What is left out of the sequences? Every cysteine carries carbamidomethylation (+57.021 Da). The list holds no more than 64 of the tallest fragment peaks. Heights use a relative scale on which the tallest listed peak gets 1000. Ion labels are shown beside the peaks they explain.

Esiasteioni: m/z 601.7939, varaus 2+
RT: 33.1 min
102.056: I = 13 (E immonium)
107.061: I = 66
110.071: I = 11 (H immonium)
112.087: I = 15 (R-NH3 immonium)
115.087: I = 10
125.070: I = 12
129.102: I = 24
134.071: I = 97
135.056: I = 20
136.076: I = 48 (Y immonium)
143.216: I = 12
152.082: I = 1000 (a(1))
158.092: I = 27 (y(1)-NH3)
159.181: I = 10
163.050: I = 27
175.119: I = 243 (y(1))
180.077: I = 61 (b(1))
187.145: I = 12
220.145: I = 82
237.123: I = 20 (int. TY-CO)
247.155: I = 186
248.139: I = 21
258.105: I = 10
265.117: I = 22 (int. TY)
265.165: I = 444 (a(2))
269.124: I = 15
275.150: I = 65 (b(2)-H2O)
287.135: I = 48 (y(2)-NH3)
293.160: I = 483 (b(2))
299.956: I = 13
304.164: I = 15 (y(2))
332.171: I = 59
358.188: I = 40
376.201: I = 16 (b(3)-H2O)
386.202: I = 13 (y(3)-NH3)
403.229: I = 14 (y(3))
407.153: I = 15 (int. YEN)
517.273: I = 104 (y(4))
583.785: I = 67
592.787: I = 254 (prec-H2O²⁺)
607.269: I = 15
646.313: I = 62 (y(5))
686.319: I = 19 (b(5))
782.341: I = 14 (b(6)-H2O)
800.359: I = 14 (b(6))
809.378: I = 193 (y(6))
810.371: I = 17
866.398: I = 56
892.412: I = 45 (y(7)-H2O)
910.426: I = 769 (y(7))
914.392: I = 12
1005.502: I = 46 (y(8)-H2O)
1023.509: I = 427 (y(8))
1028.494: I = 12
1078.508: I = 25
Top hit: [Acetyl]-HLTYENVER (prob. 0.75); alternatively none of these (prob. 0.25)

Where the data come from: The sample analysed here came from Homo sapiens. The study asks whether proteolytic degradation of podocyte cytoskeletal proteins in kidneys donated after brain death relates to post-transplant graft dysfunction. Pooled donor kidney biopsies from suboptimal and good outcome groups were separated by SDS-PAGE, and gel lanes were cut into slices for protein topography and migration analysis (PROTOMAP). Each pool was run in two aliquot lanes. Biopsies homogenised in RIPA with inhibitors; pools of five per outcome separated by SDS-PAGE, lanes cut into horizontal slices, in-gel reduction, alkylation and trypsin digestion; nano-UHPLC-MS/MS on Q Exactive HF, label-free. Digestion: trypsin. Instrument used: Q Exactive HF.